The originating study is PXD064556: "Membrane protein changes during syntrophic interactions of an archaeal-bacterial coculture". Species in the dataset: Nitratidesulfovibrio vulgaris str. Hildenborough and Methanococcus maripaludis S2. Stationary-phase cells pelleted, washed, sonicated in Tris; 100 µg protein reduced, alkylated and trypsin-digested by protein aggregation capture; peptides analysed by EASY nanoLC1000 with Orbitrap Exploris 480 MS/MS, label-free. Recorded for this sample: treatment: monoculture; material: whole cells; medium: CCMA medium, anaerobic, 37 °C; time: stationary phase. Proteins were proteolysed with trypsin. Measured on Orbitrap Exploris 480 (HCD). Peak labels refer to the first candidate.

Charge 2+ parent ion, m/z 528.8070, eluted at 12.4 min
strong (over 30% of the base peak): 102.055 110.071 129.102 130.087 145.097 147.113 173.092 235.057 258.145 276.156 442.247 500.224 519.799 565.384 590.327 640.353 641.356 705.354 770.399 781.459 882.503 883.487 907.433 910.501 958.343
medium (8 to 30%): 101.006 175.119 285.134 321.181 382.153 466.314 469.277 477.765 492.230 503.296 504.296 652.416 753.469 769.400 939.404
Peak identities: 781.459 b(7) | 129.102 y(1)-18 | 910.501 b(8) | 147.113 y(1) | 770.399 y(7)-17 | 883.487 y(8)-17 | 565.384 b(5) | 276.156 y(2) | 442.247 y(8)-17^2 | 258.145 y(2)-18 | 882.503 y(8)-18 | 130.087 y(1)-17 | 519.799 p-18^2 | 102.055 imm E | 753.469 a(7) | 652.416 b(6) | 492.230 y(4) | 466.314 b(4)
Proposed sequence: RLPVVSEEK
Estimated probability: 99%
Competing matches: nothing close
Chemical formula: C46H81N13O15; Mass error: +1.8 ppm; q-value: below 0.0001; Precursor neutral mass: 1055.599 Da; Order taken from the database: R1-V4